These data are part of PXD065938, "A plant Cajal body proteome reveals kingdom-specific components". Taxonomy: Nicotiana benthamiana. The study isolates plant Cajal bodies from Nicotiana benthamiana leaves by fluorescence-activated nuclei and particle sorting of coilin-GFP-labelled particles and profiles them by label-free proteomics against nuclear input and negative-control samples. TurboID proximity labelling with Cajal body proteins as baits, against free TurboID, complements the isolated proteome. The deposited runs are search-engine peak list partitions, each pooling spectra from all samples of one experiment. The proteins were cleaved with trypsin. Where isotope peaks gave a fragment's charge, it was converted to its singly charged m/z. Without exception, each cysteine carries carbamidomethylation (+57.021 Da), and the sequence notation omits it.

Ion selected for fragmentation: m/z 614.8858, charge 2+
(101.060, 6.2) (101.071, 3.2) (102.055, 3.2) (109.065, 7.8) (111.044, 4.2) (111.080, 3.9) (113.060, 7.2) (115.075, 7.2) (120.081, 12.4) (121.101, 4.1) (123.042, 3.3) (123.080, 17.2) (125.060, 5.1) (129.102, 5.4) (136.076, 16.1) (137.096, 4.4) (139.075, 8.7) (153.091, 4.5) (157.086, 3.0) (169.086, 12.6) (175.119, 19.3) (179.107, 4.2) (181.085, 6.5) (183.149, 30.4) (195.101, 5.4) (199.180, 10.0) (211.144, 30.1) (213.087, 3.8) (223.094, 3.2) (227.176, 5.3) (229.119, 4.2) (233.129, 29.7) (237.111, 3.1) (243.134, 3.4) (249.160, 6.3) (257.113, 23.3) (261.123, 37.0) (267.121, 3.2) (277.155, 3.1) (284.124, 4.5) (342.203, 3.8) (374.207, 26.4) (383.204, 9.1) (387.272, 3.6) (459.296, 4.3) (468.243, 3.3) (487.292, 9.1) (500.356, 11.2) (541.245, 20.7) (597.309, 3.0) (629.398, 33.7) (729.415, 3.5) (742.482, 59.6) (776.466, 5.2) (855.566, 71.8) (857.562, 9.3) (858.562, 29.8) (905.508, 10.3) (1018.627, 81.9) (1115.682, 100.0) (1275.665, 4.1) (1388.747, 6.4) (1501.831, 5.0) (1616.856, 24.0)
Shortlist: no confident match